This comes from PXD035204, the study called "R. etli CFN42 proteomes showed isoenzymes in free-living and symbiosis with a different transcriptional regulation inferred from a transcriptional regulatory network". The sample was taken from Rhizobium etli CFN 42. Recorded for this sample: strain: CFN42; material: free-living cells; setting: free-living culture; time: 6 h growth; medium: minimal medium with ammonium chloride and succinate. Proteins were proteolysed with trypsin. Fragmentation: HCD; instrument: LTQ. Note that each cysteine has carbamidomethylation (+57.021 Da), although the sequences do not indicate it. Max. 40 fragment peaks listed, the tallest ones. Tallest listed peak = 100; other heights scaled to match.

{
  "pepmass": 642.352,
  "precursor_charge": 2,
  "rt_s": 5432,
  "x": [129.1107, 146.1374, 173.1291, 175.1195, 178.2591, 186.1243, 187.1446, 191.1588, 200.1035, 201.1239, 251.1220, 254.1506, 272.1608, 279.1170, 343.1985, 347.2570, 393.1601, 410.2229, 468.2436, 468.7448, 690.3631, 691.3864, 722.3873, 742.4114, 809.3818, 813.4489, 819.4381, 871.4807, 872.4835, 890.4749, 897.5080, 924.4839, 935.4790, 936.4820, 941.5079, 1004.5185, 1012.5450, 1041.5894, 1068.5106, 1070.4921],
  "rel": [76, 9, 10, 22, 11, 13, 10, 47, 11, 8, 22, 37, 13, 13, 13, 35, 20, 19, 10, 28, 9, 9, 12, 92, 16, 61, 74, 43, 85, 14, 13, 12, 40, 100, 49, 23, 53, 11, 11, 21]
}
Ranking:
1. ASIAQAPVELER - 0.90
Chemical formula: C55H94N16O19
Calculated mass: 1282.6881 Da
Share of listed intensity explained: 30%
Bonds covered: 5 of 11
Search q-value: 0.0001
Source protein: Iron(III) ABC transporter, permease protein (sfuB, Q2K2Y5)
Position in protein: 446-457
Order taken from the database: A1-I3, P7-E11
Identified fragments:
y1: 175.12
b3-18: 254.15
b3: 272.16
b4: 343.20
y6: 742.41
y7: 813.45
y8-17: 924.48
y8: 941.51
y9: 1012.55